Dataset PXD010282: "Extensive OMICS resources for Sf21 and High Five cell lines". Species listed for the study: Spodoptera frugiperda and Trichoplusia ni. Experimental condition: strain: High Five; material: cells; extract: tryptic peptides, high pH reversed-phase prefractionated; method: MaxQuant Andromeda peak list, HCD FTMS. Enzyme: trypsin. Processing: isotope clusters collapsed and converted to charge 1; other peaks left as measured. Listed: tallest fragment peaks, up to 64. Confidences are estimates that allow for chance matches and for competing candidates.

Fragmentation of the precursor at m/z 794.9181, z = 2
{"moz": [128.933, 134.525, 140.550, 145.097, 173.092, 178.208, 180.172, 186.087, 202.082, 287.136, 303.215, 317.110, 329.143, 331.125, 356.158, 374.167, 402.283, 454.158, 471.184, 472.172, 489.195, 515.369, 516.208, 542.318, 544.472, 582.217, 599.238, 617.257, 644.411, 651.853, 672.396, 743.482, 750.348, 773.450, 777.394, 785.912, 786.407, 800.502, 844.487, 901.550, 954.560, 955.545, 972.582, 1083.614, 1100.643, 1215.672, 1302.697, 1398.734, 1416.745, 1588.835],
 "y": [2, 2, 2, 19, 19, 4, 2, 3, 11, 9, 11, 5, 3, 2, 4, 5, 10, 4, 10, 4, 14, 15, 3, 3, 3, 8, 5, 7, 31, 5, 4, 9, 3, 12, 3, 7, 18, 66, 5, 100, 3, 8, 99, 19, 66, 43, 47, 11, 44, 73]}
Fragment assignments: 145.097 -> a2+, 173.092 -> b2+, 186.087 -> internal AN, 202.082 -> internal NS, 287.136 -> b3+, 303.215 -> y2+, 317.110 -> internal NSD, 331.125 -> internal SDQ, 356.158 -> b4-H2O+, 374.167 -> b4+, 402.283 -> y3+, 471.184 -> b5-H2O+, 472.172 -> b5-NH3+, 489.195 -> b5+, 515.369 -> y4+, 542.318 -> y10-NH3++, 599.238 -> b6-H2O+, 617.257 -> b6+, 644.411 -> y5+, 651.853 -> y12++, 743.482 -> y6+, 785.912 -> parent-H2O++, 786.407 -> parent-NH3++, 800.502 -> y7+, 901.550 -> y8+, 972.582 -> y9+, 1083.614 -> y10-NH3+, 1100.643 -> y10+, 1215.672 -> y11+, 1302.697 -> y12+, 1398.734 -> y13-H2O+, 1416.745 -> y13+, 1588.835 -> parent+
Likeliest peptide: TANSDQATGVEIVRK (99%)
Chemical formula: C65H113N21O25
Calculated mass: 1587.8216 Da
Error: -0.0 ppm
Explained intensity: 92%
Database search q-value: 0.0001
Neutral mass: 1587.822 Da
Order not shown by the fragments: T1-A2, R14-K15